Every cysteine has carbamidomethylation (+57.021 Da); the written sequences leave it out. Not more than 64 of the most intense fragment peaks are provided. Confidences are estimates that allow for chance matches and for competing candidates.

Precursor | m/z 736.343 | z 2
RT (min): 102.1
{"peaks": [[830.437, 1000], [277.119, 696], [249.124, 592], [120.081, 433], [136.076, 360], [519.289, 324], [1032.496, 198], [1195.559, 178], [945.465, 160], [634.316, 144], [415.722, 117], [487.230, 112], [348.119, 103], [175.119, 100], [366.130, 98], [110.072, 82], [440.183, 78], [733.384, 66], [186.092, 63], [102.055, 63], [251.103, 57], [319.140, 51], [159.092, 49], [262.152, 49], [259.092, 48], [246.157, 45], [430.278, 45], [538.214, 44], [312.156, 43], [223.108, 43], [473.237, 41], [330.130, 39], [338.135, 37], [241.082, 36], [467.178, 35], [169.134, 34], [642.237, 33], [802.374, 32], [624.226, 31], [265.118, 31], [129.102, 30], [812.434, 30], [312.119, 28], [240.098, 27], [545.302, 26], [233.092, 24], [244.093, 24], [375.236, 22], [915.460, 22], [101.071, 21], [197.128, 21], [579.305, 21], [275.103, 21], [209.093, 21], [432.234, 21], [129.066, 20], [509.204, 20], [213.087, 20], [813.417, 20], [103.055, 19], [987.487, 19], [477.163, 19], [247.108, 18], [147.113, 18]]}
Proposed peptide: FEYSDPVDGSISR (almost certain)
Molecular formula: C64H94N16O24
Matched intensity: 82%
Bonds covered: 10 of 12
Source protein: Phosphoglucomutase-1 (PGM1, P36871)
Residues: 474-486
Organism: Homo sapiens
Neutral mass: 1470.671 Da
Stretches of unproven order: F1-E2, G9-S10
Fragment matches:
m/z 102.06: E immonium
m/z 120.08: F immonium
m/z 136.08: Y immonium
m/z 169.13: internal-PV-28
m/z 175.12: y1
m/z 197.13: internal-PV
m/z 213.09: internal-DP
m/z 223.11: internal-YS-28
m/z 233.09: internal-YS-18
m/z 249.12: a2
m/z 251.10: internal-YS
m/z 262.15: y2
m/z 277.12: b2
m/z 312.16: internal-DPV
m/z 348.12: internal-YSD-18
m/z 366.13: internal-YSD
m/z 375.24: y3
m/z 415.72: y8^2
m/z 440.18: b3
m/z 473.24: y9^2
m/z 509.20: b4-18
m/z 519.29: y5
m/z 624.23: b5-18
m/z 634.32: y6
m/z 642.24: b5
m/z 733.38: y7
m/z 812.43: y8-18
m/z 813.42: y8-17
m/z 830.44: y8
m/z 945.47: y9
m/z 1032.50: y10
m/z 1195.56: y11

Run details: Sample: Homo sapiens. Sample conditions: method: Q Exactive, LC-MS/MS. Peptide fragmentation: HCD.